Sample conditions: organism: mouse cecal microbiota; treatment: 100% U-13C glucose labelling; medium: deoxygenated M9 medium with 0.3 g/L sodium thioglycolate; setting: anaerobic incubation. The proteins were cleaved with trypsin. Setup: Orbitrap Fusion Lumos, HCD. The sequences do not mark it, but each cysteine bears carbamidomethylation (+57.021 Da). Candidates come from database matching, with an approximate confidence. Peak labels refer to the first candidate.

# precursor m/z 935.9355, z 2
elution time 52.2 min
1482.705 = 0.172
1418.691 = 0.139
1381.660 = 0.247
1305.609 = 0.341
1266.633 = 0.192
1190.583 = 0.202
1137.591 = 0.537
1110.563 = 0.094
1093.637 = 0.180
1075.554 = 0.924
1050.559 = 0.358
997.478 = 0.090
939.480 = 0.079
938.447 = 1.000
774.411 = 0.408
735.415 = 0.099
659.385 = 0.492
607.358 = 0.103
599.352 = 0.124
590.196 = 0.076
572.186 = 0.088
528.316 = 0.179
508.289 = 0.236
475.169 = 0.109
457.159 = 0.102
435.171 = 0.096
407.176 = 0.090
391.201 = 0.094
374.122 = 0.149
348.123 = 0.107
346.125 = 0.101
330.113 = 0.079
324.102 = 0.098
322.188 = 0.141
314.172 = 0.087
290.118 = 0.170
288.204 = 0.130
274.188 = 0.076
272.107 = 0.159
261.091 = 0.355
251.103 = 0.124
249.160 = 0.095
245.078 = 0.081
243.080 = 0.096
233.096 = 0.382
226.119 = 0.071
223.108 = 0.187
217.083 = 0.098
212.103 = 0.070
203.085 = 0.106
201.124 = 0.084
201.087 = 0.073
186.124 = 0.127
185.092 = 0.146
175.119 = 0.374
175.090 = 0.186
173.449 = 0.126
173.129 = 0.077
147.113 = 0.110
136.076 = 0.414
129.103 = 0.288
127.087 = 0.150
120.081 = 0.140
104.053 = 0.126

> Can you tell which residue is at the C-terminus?
R (arginine).

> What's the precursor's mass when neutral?
The expression (m/z − 1.00728) × 2 evaluates to 1869.856 Da.

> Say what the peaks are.
175.12	y(1) +R
288.20	y(2) +L
508.29	y(4) +GY
607.36	y(5) +V
735.42	y(6) +Q
1075.55	y(9) +PNE
1190.58	y(10) +D
1305.61	y(11) +D
1418.69	y(12) +L
203.09	b(2) +AM
290.12	b(3) +S
272.11	b(3)-H2O
435.17	b(4)-H2O
175.09	a(2)
104.05	immonium M
136.08	immonium Y

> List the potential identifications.
1. AMSYLDDPNEQVGYLR (secure, 99%)